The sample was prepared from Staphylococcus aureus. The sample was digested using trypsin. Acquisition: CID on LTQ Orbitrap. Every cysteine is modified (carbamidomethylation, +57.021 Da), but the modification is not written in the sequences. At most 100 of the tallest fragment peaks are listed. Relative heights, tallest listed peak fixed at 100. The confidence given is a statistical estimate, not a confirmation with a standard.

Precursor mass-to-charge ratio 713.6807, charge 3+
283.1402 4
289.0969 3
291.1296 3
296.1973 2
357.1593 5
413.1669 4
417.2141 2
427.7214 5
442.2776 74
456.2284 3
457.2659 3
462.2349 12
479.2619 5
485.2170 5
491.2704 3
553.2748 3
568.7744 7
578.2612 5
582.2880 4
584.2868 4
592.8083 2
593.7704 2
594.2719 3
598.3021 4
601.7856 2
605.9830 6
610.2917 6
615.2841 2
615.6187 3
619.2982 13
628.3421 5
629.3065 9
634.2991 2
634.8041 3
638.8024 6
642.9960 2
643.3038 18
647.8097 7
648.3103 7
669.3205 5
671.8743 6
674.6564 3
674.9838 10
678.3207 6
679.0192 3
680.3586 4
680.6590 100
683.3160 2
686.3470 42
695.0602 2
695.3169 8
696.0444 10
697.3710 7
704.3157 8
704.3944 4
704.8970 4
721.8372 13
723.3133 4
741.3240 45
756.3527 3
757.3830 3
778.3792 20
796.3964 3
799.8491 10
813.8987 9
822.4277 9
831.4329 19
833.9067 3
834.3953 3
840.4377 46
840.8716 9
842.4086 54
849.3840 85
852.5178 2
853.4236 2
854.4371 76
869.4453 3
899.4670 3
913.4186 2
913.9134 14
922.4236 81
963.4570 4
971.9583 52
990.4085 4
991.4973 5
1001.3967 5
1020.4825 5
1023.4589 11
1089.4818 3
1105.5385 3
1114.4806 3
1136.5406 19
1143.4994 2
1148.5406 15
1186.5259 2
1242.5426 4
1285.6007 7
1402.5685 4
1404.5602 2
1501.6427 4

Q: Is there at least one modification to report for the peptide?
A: None.

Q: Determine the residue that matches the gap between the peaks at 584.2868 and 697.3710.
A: Difference 113.0842, in line with leucine or isoleucine (L/I) (residue mass 113.0841).

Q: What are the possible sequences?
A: VPVCGAISSYNHPEADIGPR
Confidence in the match: very strong
Competing matches: n/a

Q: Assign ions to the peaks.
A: int(CGA) = 289.0969; b3 = 296.1973; int(PVC) = 357.1593; int(PEAD) = 413.1669; y8 2+ = 427.7214; y4 = 442.2776; b4 = 456.2284; int(PVCGA) = 485.2170; y10 2+ = 553.2748; b6 = 584.2868; int(PVCGAI) = 598.3021; y17 3+ = 615.2841; y17 3+ isotope = 615.6187; y6 = 628.3421; b12-H2O 2+ = 634.2991; y11 2+ = 634.8041; b12 2+ = 643.3038; y18 3+ = 648.3103; y12-H2O 2+ = 669.3205; y12 2+ = 678.3207; y19 3+ = 680.6590; b13-NH3 2+ = 683.3160; b7 = 697.3710; y13 2+ = 721.8372; b14 2+ = 756.3527; y7 = 757.3830; y14 2+ = 778.3792; y15 2+ = 813.8987; b16-NH3 2+ = 840.8716; y16 2+ = 842.4086; b16 2+ = 849.3840; b9-H2O = 853.4236; y8 = 854.4371; y17-H2O 2+ = 913.4186; y17-NH3 2+ = 913.9134; y17 2+ = 922.4236; y18 2+ = 971.9583; y9 = 991.4973; y19 2+ = 1020.4825; y10 = 1105.5385; b11 = 1148.5406; b12 = 1285.6007